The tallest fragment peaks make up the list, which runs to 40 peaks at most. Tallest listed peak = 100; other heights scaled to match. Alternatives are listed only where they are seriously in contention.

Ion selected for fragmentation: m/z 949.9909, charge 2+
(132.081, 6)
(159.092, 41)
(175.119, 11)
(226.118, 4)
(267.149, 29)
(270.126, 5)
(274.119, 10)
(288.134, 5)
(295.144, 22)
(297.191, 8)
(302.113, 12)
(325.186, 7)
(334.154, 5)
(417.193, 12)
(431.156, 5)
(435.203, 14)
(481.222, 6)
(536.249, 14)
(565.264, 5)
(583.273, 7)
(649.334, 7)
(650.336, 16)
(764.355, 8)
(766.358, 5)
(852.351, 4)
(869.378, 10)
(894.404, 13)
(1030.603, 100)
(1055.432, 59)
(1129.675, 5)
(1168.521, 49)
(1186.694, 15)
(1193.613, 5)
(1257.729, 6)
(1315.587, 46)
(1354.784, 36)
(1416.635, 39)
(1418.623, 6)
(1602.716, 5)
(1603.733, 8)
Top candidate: DWENPAGVPISAILFGGR (90%)
PTMs: none | Chemical formula: C87H131N23O25 | Monoisotopic mass: 1897.9686 Da | Error: -0.7 ppm | Explained intensity: 40% | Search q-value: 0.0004 | Observed mass: 1897.967 Da | Order taken from the database: D1-W2, P9-G17
Annotated peaks:
ion	m/z
imm(W)	159.092
y1	175.119
internal PAG	226.118
a2	274.119
b2	302.113
internal PAGV	325.186
b3	431.156
b8-NH3	852.351
b8	869.378
y10	1030.603
y11	1129.675
y12	1186.694
y13	1257.729
y14	1354.784

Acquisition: The sample analysed here came from Nematostella vectensis. The proteins underwent trypsin digestion. Source instrument: Q Exactive. Processing: isotope clusters collapsed and converted to charge 1; other peaks left as measured.